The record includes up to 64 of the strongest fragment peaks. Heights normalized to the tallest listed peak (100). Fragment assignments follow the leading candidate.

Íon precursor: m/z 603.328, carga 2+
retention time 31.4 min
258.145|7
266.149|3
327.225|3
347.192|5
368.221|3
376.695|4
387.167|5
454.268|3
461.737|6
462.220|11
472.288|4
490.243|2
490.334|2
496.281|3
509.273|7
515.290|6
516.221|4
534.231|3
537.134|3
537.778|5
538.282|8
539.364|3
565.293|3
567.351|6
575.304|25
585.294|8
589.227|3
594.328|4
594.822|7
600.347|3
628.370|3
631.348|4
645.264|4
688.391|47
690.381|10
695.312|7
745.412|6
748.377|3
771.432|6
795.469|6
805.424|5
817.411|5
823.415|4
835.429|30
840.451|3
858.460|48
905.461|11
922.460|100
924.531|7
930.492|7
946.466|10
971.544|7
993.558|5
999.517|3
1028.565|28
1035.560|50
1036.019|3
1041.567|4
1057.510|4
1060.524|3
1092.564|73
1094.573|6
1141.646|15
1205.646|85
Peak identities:
mz,ion
258.145,y2-H2O
347.192,y3
454.268,b5-CH4SO
461.737,y8(2+)
462.220,y4
509.273,y9-H2O(2+)
537.778,y10-H2O(2+)
567.351,b6-CH4SO
575.304,y5
594.328,prec-H2O(2+)
594.822,prec-NH3(2+)
631.348,b6
688.391,y6
817.411,y7-H2O
835.429,y7
858.460,y8-CH4SO
922.460,y8
930.492,b9
971.544,y9-CH4SO
1028.565,y10-CH4SO
1092.564,y10
1205.646,prec
Likeliest peptide: IGLSM[Oxidation]ILDAEK
Probability correct: 0.99
Cleavages seen: 8 of 10
Precursor neutral mass: 1204.641 Da
Residues the ladder does not order: G2-L3, E10-K11

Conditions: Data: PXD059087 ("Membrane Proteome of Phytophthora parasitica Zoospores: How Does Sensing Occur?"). Sample: Phytophthora nicotianae. The sample: material: zoospore flagella membrane fraction; time: zoospore stage; medium: V8 liquid medium, then 2% water agar for 7 days, zoospores released in water; extract: membrane-enriched (Mem-PER), SDS-PAGE gel band in-gel tryptic digest. The digestion used trypsin. Instrument | timsTOF Pro.